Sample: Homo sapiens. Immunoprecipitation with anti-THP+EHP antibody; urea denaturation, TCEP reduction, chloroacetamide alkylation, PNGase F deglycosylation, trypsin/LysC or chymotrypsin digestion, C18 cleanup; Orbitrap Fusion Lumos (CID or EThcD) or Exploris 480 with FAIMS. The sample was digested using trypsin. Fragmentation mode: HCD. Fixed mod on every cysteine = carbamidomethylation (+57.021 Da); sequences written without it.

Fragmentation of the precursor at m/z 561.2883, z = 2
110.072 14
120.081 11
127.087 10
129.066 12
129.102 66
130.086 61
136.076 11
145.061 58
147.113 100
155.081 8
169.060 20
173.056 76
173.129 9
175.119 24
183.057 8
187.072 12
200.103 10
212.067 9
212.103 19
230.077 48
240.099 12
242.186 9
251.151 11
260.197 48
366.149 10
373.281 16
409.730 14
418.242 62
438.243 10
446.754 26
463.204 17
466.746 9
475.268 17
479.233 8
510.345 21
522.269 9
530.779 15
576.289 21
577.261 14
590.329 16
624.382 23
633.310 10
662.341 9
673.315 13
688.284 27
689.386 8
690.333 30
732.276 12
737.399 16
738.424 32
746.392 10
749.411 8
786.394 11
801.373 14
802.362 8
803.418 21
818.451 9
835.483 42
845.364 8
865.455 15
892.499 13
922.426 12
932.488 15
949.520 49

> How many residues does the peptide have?
It has 10 residues.

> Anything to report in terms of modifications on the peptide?
Yes, this peptide has carbamylation on the N-terminus.

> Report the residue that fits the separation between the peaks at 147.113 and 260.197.
For a gap of 113.084, the match is leucine or isoleucine (L/I), with residue mass 113.084.

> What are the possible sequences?
[Carbamyl]-EGGPNNHLLK (fairly confident)

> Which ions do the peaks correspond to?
{"110.072": "immonium H", "127.087": "internal GP-28", "129.102": "y1-18", "130.086": "y1-17", "145.061": "a1", "147.113": "y1", "155.081": "internal GP", "173.056": "b1", "212.067": "b2-18", "212.103": "internal PN", "230.077": "b2", "242.186": "y2-18", "251.151": "internal HL", "260.197": "y2", "366.149": "b7-18^2", "373.281": "y3", "409.730": "y7-17^2", "418.242": "y7^2", "438.243": "y8-17^2", "446.754": "y8^2", "463.204": "internal PNNH", "466.746": "y9-17^2", "475.268": "y9^2", "479.233": "b9-18^2", "510.345": "y4", "576.289": "internal PNNHL", "624.382": "y5", "732.276": "b7-17", "738.424": "y6", "818.451": "y7-17", "835.483": "y7", "892.499": "y8", "932.488": "y9-17", "949.520": "y9"}

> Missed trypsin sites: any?
It has none.

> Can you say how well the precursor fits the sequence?
Calculation gives m/z 561.2885, hence an error of -0.4 ppm.

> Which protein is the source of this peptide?
Carboxypeptidase E (CPE, P16870), residues 204 to 213.

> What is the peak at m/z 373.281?
The m/z 373.281 peak is y3, meaning the last 3 residues (LLK), charge 1+.